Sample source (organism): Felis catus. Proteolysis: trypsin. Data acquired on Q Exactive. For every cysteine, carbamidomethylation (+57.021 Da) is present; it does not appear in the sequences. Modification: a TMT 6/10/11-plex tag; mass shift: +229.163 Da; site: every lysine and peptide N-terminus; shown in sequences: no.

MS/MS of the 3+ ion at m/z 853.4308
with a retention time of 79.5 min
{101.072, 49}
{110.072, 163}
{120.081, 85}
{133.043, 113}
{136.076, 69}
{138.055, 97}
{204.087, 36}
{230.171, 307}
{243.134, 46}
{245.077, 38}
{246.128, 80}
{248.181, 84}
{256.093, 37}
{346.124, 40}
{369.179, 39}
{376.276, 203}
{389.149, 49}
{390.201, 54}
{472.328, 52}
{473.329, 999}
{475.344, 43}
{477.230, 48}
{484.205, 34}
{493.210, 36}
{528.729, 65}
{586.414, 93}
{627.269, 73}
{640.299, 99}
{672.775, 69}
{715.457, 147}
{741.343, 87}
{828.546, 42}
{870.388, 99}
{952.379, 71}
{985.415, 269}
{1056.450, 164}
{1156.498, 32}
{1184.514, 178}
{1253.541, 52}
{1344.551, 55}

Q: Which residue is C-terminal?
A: It is lysine (K).

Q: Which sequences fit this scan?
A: CSYTEDAQCIDGTIEIPK (90%)

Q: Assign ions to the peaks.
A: immonium Q at 101.07, immonium C(cam) at 133.04, immonium Y at 136.08, cleaved tag at 230.17, internal-IE at 243.13, internal-ED at 245.08, internal-TED at 346.12, y1 at 376.28, internal-CID at 389.15, b1 at 390.20, y2 at 473.33, b2 at 477.23, y3 at 586.41, b3 at 640.30, y4 at 715.46, b4 at 741.34, y5 at 828.55, b5 at 870.39, b6 at 985.42, b7 at 1056.45, b8 at 1184.51, b9 at 1344.55

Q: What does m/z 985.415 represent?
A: m/z 985.415 is assigned as b6, that is, the first 6 residues (CSYTED), charge 1+.

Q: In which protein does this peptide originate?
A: Beta-2-glycoprotein 1 (APOH, A0ABI7X0V5), residues 307 to 324.